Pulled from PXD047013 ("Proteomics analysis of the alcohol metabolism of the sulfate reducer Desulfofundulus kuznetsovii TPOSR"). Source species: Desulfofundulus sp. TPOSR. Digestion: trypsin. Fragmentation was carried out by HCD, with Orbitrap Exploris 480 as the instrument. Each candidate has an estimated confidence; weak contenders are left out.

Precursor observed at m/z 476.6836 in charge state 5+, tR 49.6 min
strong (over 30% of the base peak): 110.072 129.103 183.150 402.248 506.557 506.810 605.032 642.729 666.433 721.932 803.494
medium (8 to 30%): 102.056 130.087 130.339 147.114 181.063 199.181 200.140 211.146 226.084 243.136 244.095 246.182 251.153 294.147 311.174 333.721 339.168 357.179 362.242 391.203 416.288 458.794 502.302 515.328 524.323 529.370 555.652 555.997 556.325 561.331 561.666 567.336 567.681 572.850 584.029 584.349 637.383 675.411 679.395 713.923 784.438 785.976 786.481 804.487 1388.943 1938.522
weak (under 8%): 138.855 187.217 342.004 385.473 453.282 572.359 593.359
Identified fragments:
129.103,y1-H2O
666.433,y6
110.072,imm. H
605.032,y16^3
402.248,y7^2
642.729,y17^3
803.494,y7
183.150,internal-LP-CO
721.932,y13^2
333.721,y6^2
226.084,b2-H2O
147.114,y1
244.095,b2
416.288,y4
102.056,a1
458.794,y8^2
130.087,y1-NH3
524.323,y14^3
786.481,y14^2 isotope
211.146,internal-LP
246.182,y2
529.370,y5
567.336,y15^3
785.976,y14^2
339.168,b3-H2O
357.179,b3
243.136,internal-LE
515.328,y9^2
251.153,internal-IH
572.359,y10^2
Best hit: ENLPLLEKGIENLIHHIGIVK, almost certain, 99%
Modified residues: none
Molecular formula: C109H183N29O30
Error: +5.5 ppm
Matched intensity: 57%
Backbone bonds with an ion: 16 of 20
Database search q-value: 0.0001
Source protein: Formate--tetrahydrofolate ligase (fhs, A0A1M6DXT7)
Protein positions: 377-397
Precursor neutral mass: 2378.382 Da
Order not fixed by the main ion series: E1-N2, G9-E11, G18-I19